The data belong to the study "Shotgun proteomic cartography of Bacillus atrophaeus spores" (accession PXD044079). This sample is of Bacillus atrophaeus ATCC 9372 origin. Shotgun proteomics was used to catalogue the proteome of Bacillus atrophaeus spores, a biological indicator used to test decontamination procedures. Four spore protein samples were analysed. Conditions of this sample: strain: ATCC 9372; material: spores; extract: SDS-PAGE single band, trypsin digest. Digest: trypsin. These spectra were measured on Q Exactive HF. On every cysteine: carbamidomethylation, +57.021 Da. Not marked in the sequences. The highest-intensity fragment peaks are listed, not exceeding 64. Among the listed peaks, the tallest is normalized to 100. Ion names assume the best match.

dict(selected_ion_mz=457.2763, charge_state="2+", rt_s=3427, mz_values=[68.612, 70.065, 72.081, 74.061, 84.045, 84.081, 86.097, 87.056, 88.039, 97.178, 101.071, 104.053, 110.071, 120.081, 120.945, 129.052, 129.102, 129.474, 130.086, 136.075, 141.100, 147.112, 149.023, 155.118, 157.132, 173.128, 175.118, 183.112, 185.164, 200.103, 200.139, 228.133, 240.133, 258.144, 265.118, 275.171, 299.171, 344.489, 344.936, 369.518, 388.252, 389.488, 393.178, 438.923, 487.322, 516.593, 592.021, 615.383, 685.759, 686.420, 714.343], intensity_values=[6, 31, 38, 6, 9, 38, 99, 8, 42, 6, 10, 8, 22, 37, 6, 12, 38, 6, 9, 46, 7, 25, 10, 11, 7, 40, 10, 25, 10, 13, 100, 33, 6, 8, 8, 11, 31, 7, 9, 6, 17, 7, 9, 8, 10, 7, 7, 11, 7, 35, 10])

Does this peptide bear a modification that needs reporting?
None to report.

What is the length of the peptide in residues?
Residue count: 8.

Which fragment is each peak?
y1 at 147.112; y2 at 275.171; y3 at 388.252; y4 at 487.322; y5 at 615.383; y6 at 686.420; b2 at 228.133; b3 at 299.171; y1-H2O at 129.102; y1-NH3 at 130.086; y2-NH3 at 258.144; a1 at 87.056; a2 at 200.139; internal-AQ at 200.103; imm V at 72.081; imm Q-NH3 at 84.045; imm K-NH3 at 84.081; imm L/I at 86.097; imm Q at 101.071

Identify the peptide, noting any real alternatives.
1. NLAQVLQK [0.99]